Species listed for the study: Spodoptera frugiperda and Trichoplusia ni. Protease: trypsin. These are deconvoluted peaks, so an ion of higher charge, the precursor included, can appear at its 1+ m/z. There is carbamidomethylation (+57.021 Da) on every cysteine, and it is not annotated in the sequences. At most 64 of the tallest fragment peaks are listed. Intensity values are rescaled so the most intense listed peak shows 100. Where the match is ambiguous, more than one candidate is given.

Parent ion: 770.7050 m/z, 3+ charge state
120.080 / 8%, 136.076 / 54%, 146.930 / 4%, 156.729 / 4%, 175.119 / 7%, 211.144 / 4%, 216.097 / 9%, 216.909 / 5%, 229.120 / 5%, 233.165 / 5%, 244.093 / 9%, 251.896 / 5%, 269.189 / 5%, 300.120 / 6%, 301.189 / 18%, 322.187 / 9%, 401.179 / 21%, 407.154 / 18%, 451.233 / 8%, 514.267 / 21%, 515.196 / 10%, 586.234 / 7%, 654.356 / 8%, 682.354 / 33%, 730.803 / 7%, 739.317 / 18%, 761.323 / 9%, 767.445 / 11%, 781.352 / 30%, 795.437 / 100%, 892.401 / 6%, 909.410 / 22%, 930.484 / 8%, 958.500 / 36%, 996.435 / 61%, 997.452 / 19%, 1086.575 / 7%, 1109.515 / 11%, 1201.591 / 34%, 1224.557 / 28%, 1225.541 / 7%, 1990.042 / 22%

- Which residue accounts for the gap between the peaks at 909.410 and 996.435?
  That is a gap of 87.025, so it matches serine (S) (residue mass 87.032).

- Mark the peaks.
  175.119 y(1) +R; 322.187 y(2) +F; 451.233 y(3) +E; 781.352 y(6) +SQD; 909.410 y(7) +Q; 996.435 y(8) +S; 1109.515 y(9) +L; 1224.557 y(10) +D; 401.179 b(3) +RED; 514.267 b(4) +I; 682.354 b(6) +PA; 795.437 b(7) +L; 958.500 b(8) +Y; 1086.575 b(9) +Q; 1201.591 b(10) +D; 654.356 a(6); 767.445 a(7); 211.144 int IP; 216.097 int SQ; 229.120 int DI; 244.093 int QD; 120.080 imm F; 136.076 imm Y

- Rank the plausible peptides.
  {"REDIPALYQDLSQSQDEFR": "99%"}

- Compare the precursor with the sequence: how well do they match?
  The computed m/z is 770.7047; the error is therefore +0.3 ppm.